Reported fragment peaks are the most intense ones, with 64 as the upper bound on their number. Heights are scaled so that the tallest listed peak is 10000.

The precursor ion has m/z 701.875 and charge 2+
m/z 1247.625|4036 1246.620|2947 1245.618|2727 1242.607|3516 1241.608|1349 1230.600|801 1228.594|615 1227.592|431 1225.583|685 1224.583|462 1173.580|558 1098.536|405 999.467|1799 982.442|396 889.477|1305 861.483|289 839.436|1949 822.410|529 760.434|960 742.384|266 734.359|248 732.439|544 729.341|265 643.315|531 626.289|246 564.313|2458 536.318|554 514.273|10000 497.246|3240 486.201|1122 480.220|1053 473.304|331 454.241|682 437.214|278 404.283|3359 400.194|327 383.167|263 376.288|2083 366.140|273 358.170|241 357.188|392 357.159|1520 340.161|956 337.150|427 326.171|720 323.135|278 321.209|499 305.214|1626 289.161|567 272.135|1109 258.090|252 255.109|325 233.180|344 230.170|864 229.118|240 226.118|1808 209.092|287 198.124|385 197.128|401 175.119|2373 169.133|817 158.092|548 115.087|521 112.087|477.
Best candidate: [TMTpro]-VC[Carbamidomethyl]PVEPQNR
Certainty: almost certain
Chemical formula: C53[13C]7H100N16[15N]2O18S
Intensity explained: 64%
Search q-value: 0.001
Protein: Phosphoserine aminotransferase (PSAT1, Q9Y617)
Location: 290-298
Organism: Homo sapiens
Specificity: one end was not made by the enzyme
Ions assigned:
m/z 112.087: immonium R-NH3
m/z 158.092: y1-NH3
m/z 169.133: int(PV-CO)
m/z 175.119: y1
m/z 197.128: int(PV)
m/z 198.124: int(PQ-CO)
m/z 226.118: int(PQ)
m/z 229.118: int(VE)
m/z 258.090: int(C[Carbamidomethyl]P)
m/z 272.135: y2-NH3
m/z 289.161: y2
m/z 305.214: intact tag
m/z 326.171: int(PVE)
m/z 340.161: int(PQN)
m/z 357.159: int(C[Carbamidomethyl]PV)
m/z 376.288: a1
m/z 400.194: y3-NH3
m/z 404.283: b1
m/z 486.201: int(C[Carbamidomethyl]PVE)
m/z 497.246: y4-NH3
m/z 514.273: y4
m/z 536.318: a2
m/z 564.313: b2
m/z 626.289: y5-NH3
m/z 643.315: y5
m/z 732.439: a4
m/z 742.384: y6
m/z 760.434: b4
m/z 822.410: y7-NH3
m/z 839.436: y7
m/z 861.483: a5
m/z 889.477: b5
m/z 982.442: y8-NH3
m/z 999.467: y8

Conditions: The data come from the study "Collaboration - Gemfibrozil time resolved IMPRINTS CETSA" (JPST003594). Sample: Homo sapiens. Conditions of this sample: strain: PC3; fraction: 5. For digestion, trypsin was used. Note that the data were acquired on Q Exactive with HCD fragmentation.